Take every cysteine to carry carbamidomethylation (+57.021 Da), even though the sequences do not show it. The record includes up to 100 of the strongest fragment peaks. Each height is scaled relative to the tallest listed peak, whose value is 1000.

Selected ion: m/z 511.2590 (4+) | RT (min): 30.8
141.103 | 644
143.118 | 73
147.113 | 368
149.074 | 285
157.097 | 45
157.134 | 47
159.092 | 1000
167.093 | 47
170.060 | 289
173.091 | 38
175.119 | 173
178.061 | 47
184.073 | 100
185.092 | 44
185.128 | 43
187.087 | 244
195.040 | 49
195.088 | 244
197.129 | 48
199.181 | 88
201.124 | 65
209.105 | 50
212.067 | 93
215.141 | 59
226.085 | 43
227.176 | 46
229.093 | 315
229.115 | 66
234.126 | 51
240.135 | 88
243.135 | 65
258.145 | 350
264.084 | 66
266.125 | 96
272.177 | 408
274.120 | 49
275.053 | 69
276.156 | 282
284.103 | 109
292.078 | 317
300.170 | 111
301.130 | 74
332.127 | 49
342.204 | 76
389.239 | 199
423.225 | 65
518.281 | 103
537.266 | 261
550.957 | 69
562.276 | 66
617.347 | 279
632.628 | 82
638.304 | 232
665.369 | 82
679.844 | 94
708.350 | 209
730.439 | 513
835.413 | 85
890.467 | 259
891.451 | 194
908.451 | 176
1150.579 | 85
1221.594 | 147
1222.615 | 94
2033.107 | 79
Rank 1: LWNNVGHALENEKNFEK
Certainty: confident, 99%
Calculated mass: 2041.0017 Da
Mass error: +2.5 ppm
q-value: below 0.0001
Species: Mus musculus
Neutral mass: 2041.007 Da
Marked peaks:
mz,ion
147.113,y1+
159.092,Imm-W
258.145,y2-H2O+
266.125,internal GHA
272.177,a2+
276.156,y2+
300.170,b2+
423.225,y3+
537.266,y4+
632.628,b16+++
665.369,y5+
679.844,y11++
708.350,y12++
908.451,y7+
1150.579,y9+
1221.594,y10+

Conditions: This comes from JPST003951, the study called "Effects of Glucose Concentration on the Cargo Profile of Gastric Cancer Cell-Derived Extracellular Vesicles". Biological source: Mus musculus. Sample details: strain: GAN-KP gastric cancer cells; material: extracellular vesicles from conditioned medium. Peptides were produced with trypsin as the protease. Instrument: Q Exactive.